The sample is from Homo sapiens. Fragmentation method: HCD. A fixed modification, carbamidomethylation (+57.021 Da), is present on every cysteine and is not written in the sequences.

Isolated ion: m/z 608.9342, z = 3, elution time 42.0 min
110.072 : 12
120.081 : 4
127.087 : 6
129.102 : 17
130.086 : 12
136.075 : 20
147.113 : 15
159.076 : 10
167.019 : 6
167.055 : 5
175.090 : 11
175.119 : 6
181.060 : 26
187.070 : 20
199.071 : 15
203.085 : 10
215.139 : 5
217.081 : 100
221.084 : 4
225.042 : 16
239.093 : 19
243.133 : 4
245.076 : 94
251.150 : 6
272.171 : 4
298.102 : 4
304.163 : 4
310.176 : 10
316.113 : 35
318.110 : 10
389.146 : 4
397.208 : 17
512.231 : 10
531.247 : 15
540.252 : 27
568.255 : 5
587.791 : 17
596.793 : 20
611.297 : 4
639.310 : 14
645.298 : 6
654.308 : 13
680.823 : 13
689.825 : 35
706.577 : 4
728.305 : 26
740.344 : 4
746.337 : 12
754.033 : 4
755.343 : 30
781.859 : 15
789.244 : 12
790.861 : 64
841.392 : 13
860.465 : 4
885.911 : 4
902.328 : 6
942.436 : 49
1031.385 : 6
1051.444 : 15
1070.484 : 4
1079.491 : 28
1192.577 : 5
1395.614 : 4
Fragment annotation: 147.113 (y1); 310.176 (y2); 397.208 (y3); 512.231 (y4); 728.305 (y6); 841.392 (y7); 942.436 (y8); 1079.491 (y9); 540.252 (y9++); 1192.577 (y10); 596.793 (y10++); 654.308 (y11++); 689.825 (y12++); 755.343 (y13++); 790.861 (y14++); 245.076 (b2); 316.113 (b3); 129.102 (y1-H2O); 130.086 (y1-NH3); 531.247 (y9-H2O++); 587.791 (y10-H2O++); 645.298 (y11-H2O++); 680.823 (y12-H2O++); 746.337 (y13-H2O++); 781.859 (y14-H2O++); 298.102 (b3-H2O); 217.081 (a2); 159.076 (int AD-CO); 175.090 (int AM-CO); 187.070 (int AD); 203.085 (int AM); 215.139 (int TL); 251.150 (int LH); 318.110 (int MAD); 389.146 (int AMAD); 110.072 (immonium H); 136.075 (immonium Y)
Best match: DEAMADLHTLSEDSYK
How sure: very high, 99%
Competing matches: none in contention
Elemental formula: C76H117N19O31S
Theoretical neutral mass: 1823.7884 Da
Error: -4.2 ppm
Backbone bonds with an ion: 13 of 15
Species: Homo sapiens